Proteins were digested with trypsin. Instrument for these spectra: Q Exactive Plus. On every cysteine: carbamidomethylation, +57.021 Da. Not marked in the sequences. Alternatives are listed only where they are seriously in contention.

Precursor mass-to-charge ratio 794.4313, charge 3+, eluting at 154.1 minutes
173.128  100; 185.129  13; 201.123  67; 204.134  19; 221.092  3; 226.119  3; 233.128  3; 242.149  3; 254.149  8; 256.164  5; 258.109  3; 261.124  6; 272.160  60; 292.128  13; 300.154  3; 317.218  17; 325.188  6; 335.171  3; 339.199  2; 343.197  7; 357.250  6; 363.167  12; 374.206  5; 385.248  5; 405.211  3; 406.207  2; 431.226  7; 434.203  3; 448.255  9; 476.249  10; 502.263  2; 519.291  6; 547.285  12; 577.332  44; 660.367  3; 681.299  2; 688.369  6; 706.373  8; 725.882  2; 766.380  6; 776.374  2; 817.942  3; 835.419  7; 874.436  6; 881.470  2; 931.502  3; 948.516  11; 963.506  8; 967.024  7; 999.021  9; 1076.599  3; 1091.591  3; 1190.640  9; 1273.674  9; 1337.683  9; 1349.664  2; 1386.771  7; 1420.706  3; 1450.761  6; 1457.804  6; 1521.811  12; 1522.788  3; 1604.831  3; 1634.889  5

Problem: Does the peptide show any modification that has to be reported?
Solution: Yes, it has oxidation on M12.

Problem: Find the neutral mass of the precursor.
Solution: Mass (neutral) 2380.272 Da, computed as (m/z − 1.00728) × 3.

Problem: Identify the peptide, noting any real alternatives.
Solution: TVAIAGYALALM(+15.99)NKLEEPYLGK
Confidence: 99%

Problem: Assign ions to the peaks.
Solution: 173.128 [a2] | 185.129 [int. AI] | 201.123 [b2] | 204.134 [y2] | 221.092 [int. GY] | 233.128 [int. PY-CO] | 242.149 [int. IAG] | 254.149 [b3-H2O] | 256.164 [int. AIA] | 261.124 [int. PY] | 272.160 [b3] | 292.128 [int. AGY] | 317.218 [y3] | 357.250 [a4] | 363.167 [int. AGYA] | 374.206 [int. PYL] | 385.248 [b4] | 405.211 [int. IAGY] | 431.226 [int. PYLG] | 577.332 [y5] | 688.369 [y6-H2O] | 706.373 [y6] | 725.882 [y12 2+] | 817.942 [y14 2+] | 835.419 [y7] | 931.502 [y17-CH4SO 2+] | 948.516 [y8] | 963.506 [y17 2+] | 967.024 [y18-CH4SO 2+] | 999.021 [y18 2+] | 1076.599 [y9] | 1190.640 [y10] | 1273.674 [y11-CH4SO] | 1337.683 [y11] | 1386.771 [y12-CH4SO] | 1450.761 [y12] | 1457.804 [y13-CH4SO] | 1521.811 [y13] | 1634.889 [y14]